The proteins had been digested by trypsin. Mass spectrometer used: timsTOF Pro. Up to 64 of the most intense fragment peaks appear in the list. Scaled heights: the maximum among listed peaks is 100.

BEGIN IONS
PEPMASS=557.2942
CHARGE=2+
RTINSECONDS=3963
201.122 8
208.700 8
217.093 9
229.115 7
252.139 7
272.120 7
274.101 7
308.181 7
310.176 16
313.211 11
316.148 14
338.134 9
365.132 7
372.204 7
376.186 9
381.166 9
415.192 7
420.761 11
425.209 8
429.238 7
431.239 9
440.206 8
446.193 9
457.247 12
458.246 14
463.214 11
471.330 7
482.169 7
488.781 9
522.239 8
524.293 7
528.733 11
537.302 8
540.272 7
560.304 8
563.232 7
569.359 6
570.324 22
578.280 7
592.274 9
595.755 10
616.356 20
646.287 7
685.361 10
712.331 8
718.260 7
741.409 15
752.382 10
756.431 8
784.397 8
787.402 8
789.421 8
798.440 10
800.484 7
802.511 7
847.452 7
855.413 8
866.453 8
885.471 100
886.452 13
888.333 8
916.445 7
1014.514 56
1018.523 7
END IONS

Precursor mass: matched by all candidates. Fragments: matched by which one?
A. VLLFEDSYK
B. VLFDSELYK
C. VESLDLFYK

The peptide is VESLDLFYK (C). Matches among the b and y ions: 2 for A, 2 for B and 10 for C.

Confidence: firm
Fragment annotation:
201.12: a2
229.12: b2
310.18: y2
316.15: b3
376.19: int(DLF)
429.24: b4
457.25: y3
570.32: y4
685.36: y5
798.44: y6
885.47: y7
1014.51: y8